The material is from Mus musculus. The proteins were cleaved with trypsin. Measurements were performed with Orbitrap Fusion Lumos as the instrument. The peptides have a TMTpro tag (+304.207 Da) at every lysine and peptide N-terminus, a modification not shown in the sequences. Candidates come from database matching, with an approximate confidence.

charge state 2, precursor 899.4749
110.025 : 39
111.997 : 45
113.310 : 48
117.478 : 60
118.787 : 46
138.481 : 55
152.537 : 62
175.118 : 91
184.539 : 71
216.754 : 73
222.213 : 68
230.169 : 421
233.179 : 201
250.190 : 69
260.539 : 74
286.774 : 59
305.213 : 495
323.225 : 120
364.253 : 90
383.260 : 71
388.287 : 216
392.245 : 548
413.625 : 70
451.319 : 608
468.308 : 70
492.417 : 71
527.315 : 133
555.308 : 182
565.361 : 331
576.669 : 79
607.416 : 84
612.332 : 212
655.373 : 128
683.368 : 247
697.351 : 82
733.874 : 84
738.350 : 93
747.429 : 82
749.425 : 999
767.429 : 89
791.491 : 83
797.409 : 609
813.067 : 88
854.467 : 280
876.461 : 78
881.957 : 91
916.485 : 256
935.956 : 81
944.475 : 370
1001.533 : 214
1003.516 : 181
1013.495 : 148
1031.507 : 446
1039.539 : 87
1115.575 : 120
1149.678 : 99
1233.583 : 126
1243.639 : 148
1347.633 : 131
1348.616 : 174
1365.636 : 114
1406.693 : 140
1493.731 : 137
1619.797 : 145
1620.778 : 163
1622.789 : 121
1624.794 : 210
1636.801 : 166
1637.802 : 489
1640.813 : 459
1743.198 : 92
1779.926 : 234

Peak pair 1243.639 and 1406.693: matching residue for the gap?
Gap: 163.054 | Match: tyrosine (Y) | Residue mass: 163.063

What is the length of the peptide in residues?
10 residues in total.

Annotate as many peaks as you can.
- y1 +K, 451.32
- y2 +N, 565.36
- y3 +W[Oxidation], 767.43
- y4 +S, 854.47
- y5 +F, 1001.53
- y6 +N, 1115.58
- y8 +GA, 1243.64
- y9 +Y, 1406.69
- b1 +S, 392.25
- b2 +Y, 555.31
- b3 +G, 612.33
- b4 +A, 683.37
- b5 +N, 797.41
- b6 +F, 944.48
- b7 +S, 1031.51
- b8 +W[Oxidation], 1233.58
- b9 +N, 1347.63
- y3-H2O, 749.43
- b7-H2O, 1013.50
- a1, 364.25
- a2, 527.32
- a4, 655.37
- a6, 916.49
- a7, 1003.52
- cleaved tag, 305.21

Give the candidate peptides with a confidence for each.
SYGANFSW[Oxidation]NK, probability 90%

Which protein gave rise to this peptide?
NADH dehydrogenase [ubiquinone] iron-sulfur protein 4, mitochondrial (Ndufs4, Q9CXZ1), residues 159 to 168.